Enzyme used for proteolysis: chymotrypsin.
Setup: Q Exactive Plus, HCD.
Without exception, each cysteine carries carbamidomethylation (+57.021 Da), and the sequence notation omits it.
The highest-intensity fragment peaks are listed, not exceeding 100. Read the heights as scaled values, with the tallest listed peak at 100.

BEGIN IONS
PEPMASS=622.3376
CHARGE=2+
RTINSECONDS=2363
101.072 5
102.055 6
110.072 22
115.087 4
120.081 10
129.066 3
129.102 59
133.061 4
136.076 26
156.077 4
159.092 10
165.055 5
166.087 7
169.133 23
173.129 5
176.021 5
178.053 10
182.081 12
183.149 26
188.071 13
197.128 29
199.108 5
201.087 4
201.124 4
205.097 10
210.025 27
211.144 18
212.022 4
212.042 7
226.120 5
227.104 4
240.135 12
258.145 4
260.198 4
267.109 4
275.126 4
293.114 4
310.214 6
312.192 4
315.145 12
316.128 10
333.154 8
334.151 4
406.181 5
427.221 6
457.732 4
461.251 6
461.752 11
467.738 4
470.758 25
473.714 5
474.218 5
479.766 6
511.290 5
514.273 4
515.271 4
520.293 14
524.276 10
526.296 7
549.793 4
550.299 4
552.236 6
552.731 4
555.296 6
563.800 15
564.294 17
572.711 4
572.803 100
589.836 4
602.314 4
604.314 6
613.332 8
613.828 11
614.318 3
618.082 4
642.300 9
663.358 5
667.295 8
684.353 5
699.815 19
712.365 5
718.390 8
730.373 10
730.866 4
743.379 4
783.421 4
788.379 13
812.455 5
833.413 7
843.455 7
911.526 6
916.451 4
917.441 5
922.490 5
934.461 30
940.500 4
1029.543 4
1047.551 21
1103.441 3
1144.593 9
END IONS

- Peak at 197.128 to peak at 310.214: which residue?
  The gap comes to 113.086. The residue that fits is leucine or isoleucine (L/I), residue mass 113.084.

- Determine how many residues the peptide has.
  10 amino acid residues.

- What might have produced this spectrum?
  VPLTDKEKQW
Confidence: 99%

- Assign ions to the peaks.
  205.097: y_1, 333.154: y_2, 461.251: y_3, 718.390: y_5, 833.413: y_6, 934.461: y_7, 467.738: y_7++, 1047.551: y_8, 524.276: y_8++, 1144.593: y_9, 572.803: y_9++, 197.128: b_2, 310.214: b_3, 526.296: b_5, 783.421: b_7, 911.526: b_8, 520.293: b_9++, 315.145: y_2-H2O, 316.128: y_2-NH3, 916.451: y_7-H2O, 917.441: y_7-NH3, 1029.543: y_8-H2O, 515.271: y_8-H2O++, 563.800: y_9-H2O++, 564.294: y_9-NH3++, 511.290: b_9-H2O++, 169.133: a_2, 613.332: precursor-H2O++, 613.828: precursor-NH3++, 183.149: internal PL-CO, 211.144: internal PL, 240.135: internal KE-H2O, 258.145: internal KE, 312.192: internal PLT, 427.221: internal PLTD, 474.218: internal TDKE, 684.353: internal PLTDKE, 101.072: immonium Q, 102.055: immonium E, 159.092: immonium W

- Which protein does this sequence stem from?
  Protein-L-isoaspartate(D-aspartate) O-methyltransferase (PCMT1, P22061), residues 214 to 223.

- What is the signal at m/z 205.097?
  m/z: 205.097 | Ion: y_1 | Description: the last residue (W), charge 1+

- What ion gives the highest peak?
  The peak at m/z 572.803 is the ion y_9++, which here means the last 9 residues (PLTDKEKQW), charge 2+.